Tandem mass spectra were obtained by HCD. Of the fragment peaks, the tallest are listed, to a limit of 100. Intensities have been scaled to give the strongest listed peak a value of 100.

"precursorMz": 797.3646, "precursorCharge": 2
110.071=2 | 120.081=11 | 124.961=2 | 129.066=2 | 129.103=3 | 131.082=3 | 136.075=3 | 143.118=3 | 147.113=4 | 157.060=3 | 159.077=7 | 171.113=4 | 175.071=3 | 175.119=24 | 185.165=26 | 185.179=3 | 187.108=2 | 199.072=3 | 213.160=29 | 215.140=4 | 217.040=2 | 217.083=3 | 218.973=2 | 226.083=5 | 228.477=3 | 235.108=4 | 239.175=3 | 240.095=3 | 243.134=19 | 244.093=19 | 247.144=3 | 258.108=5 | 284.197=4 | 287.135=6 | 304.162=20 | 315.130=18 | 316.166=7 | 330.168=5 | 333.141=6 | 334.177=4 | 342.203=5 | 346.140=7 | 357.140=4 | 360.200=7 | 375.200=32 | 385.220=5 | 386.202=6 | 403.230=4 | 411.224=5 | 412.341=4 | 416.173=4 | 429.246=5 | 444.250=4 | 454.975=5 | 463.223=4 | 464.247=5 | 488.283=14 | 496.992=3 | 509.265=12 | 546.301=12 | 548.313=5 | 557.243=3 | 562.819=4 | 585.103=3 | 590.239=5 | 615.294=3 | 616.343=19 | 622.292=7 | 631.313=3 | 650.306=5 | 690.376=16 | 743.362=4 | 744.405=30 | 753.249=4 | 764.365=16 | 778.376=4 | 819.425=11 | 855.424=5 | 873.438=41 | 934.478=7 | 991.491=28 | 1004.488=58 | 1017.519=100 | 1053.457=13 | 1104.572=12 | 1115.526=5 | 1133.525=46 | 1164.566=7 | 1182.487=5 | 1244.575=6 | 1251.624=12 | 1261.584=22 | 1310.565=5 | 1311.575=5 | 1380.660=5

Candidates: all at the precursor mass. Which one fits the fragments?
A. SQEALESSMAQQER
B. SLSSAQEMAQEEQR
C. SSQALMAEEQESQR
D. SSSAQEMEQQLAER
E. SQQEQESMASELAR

Pick D, SSSAQEMEQQLAER. Matched b and y fragment ions: 4 for A, 1 for B, 2 for C, 13 for D and 2 for E.

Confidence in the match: firm
Explained peaks: 175.119 -> y1, 304.162 -> y2, 375.200 -> y3, 488.283 -> y4, 616.343 -> y5, 744.405 -> y6, 873.438 -> y7, 1004.488 -> y8, 1133.525 -> y9, 1261.584 -> y10, 175.071 -> b2, 333.141 -> b4, 590.239 -> b6, 287.135 -> y2-NH3, 855.424 -> y7-H2O, 1115.526 -> y9-H2O, 1244.575 -> y10-NH3, 622.292 -> y10-H2O²⁺, 157.060 -> b2-H2O, 244.093 -> b3-H2O, 315.130 -> b4-H2O, 131.082 -> internal SA-CO, 159.077 -> internal SA, 258.108 -> internal QE